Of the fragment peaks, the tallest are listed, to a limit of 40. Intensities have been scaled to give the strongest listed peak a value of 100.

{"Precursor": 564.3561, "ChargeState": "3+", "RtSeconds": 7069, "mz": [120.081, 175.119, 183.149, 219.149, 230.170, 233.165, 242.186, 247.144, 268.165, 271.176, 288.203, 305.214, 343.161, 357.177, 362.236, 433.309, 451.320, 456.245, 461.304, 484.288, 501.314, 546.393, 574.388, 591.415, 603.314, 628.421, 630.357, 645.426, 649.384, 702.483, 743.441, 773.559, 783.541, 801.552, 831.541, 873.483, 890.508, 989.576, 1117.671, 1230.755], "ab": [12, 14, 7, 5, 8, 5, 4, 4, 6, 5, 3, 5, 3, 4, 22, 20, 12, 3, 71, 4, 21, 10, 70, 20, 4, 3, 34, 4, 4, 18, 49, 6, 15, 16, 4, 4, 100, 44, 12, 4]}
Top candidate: GVLK[+304.2071]VFLENVIR
Conf.: high, 99%
Mods: a TMTpro tag on K4; Formula: C73[13C]7H136N18[15N]2O19; Precursor mass error: -0.1 ppm; Share of listed intensity explained: 58%; Cleavages seen: 7 of 11; Neutral mass: 1690.046 Da
Peaks accounted for: 175.119 [y1], 288.203 [y2], 501.314 [y4], 630.357 [y5], 743.441 [y6], 890.508 [y7], 989.576 [y8], 702.483 [b4], 801.552 [b5], 271.176 [y2-NH3], 484.288 [y4-NH3], 873.483 [y7-NH3], 783.541 [b5-H2O], 242.186 [a3], 773.559 [a5], 219.149 [internal VF-CO], 247.144 [internal VF], 343.161 [internal ENV], 357.177 [internal LEN], 456.245 [internal LENV], 546.393 [internal LK[+304.2071]], 120.081 [imm. F], 305.214 [tag ion]

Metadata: The sample material stems from Mus musculus. Recorded for this sample: material: chondrocytes; extract: total protein (unenriched); fraction: 09. The digesting enzyme was trypsin. Note that the instrument was Orbitrap Fusion Lumos.